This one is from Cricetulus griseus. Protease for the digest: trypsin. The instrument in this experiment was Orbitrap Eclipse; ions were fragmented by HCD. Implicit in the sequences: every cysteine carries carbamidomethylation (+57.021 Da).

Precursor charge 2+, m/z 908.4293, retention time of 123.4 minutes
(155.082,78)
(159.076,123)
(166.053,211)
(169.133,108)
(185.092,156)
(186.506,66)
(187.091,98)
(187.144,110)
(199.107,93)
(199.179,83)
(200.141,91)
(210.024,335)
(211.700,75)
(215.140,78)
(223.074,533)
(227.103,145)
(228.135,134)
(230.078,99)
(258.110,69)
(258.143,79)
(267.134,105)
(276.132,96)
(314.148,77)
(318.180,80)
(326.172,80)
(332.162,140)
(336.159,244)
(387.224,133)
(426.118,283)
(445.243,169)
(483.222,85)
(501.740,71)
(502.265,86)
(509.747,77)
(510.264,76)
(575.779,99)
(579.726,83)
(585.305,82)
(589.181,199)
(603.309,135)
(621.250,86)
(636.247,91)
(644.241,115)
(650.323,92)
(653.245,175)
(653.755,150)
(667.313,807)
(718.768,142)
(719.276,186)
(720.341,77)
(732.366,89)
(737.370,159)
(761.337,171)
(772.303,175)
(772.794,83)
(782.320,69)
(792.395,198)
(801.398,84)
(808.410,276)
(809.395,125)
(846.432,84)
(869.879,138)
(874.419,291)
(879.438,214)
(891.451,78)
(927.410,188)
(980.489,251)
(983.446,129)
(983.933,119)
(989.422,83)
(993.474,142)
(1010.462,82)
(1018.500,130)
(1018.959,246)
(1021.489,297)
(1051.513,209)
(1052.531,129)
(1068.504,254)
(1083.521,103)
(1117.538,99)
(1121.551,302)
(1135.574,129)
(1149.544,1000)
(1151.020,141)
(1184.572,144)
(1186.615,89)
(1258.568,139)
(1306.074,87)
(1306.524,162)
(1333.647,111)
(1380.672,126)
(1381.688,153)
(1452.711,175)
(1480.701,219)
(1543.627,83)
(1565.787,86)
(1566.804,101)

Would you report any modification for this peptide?
Yes, it has oxidation on M15.

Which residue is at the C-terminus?
Methionine, i.e. M.

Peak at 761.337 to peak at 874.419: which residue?
The difference is 113.082, which corresponds to leucine or isoleucine (L/I), residue mass 113.084.

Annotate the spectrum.
y1 +M(ox) = 166.053, y2 +G = 223.074, y3 +L = 336.159, y4 +F = 483.222, y6 +PS = 667.313, b6 = 761.337, b7 +L = 874.419, b8 +F = 1021.489, b9 +Q = 1149.544, b11 +PS = 1333.647, b12 +F = 1480.701, y2-64 = 159.076, y6-64 = 603.309, a7 = 846.432, a9 = 1121.551, a12 = 1452.711, internal PSF-18 = 314.148, internal FLG = 318.180, internal PSF = 332.162, internal PSFL = 445.243, internal PSFLG = 502.265

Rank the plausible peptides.
1. FRCPEALFQPSFLGM(ox) | 0.99

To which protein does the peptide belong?
Actin, cytoplasmic 1 (ACTB, P48975), residues 255 to 269 (shared; other genes: 3).

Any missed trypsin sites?
Uncut after R2; total 1.

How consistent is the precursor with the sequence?
theoretical_mz=908.4315; error=-2.4 ppm.